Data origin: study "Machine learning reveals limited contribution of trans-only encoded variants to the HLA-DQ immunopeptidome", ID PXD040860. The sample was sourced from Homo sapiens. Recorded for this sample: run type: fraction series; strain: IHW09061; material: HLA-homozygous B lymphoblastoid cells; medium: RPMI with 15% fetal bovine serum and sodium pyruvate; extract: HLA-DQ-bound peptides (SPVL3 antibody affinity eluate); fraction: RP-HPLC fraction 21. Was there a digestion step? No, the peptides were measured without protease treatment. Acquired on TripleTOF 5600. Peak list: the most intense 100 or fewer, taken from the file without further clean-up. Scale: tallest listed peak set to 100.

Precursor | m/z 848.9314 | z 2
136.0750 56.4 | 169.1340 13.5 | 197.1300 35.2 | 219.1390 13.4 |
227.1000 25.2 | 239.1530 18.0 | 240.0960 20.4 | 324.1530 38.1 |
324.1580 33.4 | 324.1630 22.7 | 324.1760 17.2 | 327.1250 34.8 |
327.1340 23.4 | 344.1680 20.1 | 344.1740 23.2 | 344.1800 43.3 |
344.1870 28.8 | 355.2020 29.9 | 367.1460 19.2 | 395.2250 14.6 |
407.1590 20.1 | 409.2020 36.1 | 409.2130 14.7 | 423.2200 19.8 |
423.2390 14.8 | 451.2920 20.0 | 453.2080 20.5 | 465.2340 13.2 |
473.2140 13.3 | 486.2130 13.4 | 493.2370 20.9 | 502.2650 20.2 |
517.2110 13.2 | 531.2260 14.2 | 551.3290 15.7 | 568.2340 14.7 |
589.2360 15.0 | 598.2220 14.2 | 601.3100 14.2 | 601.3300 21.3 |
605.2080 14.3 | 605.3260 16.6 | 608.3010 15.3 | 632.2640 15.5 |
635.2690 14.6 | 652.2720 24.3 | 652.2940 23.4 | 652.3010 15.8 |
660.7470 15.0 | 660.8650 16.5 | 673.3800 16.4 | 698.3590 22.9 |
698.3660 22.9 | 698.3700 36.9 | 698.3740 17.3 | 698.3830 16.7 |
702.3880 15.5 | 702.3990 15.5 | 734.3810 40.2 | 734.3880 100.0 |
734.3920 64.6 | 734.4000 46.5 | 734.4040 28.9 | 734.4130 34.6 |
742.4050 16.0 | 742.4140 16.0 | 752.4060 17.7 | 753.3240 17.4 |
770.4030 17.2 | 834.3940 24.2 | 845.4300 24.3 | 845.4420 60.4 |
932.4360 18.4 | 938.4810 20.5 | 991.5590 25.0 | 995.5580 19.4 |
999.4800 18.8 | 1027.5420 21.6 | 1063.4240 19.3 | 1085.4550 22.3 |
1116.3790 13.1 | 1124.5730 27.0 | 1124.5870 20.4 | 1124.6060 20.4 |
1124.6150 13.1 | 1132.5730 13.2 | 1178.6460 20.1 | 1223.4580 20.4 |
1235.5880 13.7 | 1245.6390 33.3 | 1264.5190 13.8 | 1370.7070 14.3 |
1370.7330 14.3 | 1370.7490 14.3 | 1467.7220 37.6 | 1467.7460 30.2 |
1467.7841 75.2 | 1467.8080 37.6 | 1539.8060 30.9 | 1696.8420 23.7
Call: NDPPEVTVFPKEPVE (99%)
Molecular formula: C77H117N17O26; Precursor mass error: +7.5 ppm; Bonds covered: 9 of 14; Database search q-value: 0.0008; Species: Homo sapiens; Observed mass: 1695.848 Da; Stretches of unproven order: N1-D2, P4-V6, P13-E15
Matched peaks: y3 344.1800, y4 473.2140, y5 601.3100, y6 698.3700, y7 845.4420, y7++ 423.2200, y12 1370.7330, y13 1467.7841, y13++ 734.3920, b3 327.1340, b6 652.2940, b7 753.3240, b9 999.4800, y9-H2O 1027.5420, b4-NH3 407.1590, b6-NH3 635.2690, b8-H2O 834.3940, precursor 1696.8420, internal PPE 324.1580, internal PKE 355.2020, internal FPKE 502.2650